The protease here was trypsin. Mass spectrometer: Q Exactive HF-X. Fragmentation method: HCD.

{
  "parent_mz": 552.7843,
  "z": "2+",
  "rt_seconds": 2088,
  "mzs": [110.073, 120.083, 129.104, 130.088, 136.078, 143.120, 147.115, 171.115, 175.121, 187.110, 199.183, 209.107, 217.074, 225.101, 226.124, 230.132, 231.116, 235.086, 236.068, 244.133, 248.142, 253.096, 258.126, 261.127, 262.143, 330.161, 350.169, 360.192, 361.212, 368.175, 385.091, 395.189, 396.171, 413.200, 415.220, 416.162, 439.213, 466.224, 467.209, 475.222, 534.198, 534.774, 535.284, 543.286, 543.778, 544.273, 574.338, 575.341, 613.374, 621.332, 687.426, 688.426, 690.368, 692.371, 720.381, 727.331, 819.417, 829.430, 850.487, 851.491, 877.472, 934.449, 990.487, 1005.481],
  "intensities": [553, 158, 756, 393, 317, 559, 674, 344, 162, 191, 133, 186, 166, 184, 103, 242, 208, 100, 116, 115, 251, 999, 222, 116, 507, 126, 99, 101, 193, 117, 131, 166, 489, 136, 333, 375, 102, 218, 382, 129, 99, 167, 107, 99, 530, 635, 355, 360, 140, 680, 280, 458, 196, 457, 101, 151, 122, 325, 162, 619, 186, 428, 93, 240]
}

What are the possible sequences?
QFHAPYVDK 99%

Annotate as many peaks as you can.
147.12: y1, 262.14: y2, 361.21: y3, 621.33: y5, 692.37: y6, 829.43: y7, 415.22: y7++, 413.20: b3, 129.10: y1-H2O, 130.09: y1-NH3, 244.13: y2-H2O, 258.13: b2-H2O, 395.19: b3-H2O, 396.17: b3-NH3, 466.22: b4-H2O, 467.21: b4-NH3, 727.33: b6-NH3, 248.14: a2, 543.78: precursor-H2O++, 544.27: precursor-NH3++, 209.11: int(HA), 261.13: int(PY), 475.22: int(PYVD), 110.07: immonium H, 120.08: immonium F, 136.08: immonium Y
Probable co-eluting peptide: DHYIGATIGR, charge 2, m/z 551.79; its peaks: 175.12: y1, 253.10: b2, 416.16: b3, 574.34: y6, 687.43: y7, 850.49: y8